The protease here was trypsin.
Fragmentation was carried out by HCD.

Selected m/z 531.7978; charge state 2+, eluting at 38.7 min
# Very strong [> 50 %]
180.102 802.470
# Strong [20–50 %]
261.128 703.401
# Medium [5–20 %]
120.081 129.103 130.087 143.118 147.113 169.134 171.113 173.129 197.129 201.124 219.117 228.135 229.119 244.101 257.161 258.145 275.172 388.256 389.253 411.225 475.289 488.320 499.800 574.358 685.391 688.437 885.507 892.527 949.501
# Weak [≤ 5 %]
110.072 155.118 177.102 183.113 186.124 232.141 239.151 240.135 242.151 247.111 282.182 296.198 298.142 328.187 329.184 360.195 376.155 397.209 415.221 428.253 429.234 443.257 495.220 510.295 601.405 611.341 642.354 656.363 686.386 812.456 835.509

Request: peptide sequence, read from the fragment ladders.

Precursor record: m/z 531.7978 | charge 2+ | neutral mass 1061.581 Da.

y ions in order from the C-terminus, measured from water plus a proton (19.018):
y1 147.113: +128.095 = K
y2 275.172: +128.059 = Q
y3 388.256: +113.084 = L/I
y4 475.289: +87.033 = S
y5 574.358: +99.069 = V
y6 703.401: +129.043 = E
y7 802.470: +99.069 = V
y8 949.501: +147.031 = M(+15.99)
Difference between MH+ and the last y ion: 113.09 = L/I

The b-ion series, read from the N-terminus, with a start of 1.007 (one proton):
b2 261.128: +260.121 = a mass that would fit L/I + M(+15.99), or P + Y
b3 360.195: +99.067 = V

matched_peptide = IM[Oxidation]VEVSLQK; calculated_mass = 1061.579 Da. Caveat: nothing in these steps tells L from I.

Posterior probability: 99%
Assigned peaks: y1-H2O at 129.103, y1-NH3 at 130.087, y1 at 147.113, b2-CH4SO at 197.129, y2-H2O at 257.161, y2-NH3 at 258.145, b2 at 261.128, y2 at 275.172, b3-CH4SO at 296.198, internal VEV at 328.187, internal SLQ at 329.184, b3 at 360.195, internal M[Oxidation]VE at 376.155, y3 at 388.256, internal VEVS at 415.221, internal VSLQ at 428.253, internal EVSL at 429.234, y4 at 475.289, p-CH4SO^2+ at 499.800, y5 at 574.358, b6-CH4SO at 611.341, y6-H2O at 685.391, y6 at 703.401, y7 at 802.470, y8-CH4SO at 885.507, y8 at 949.501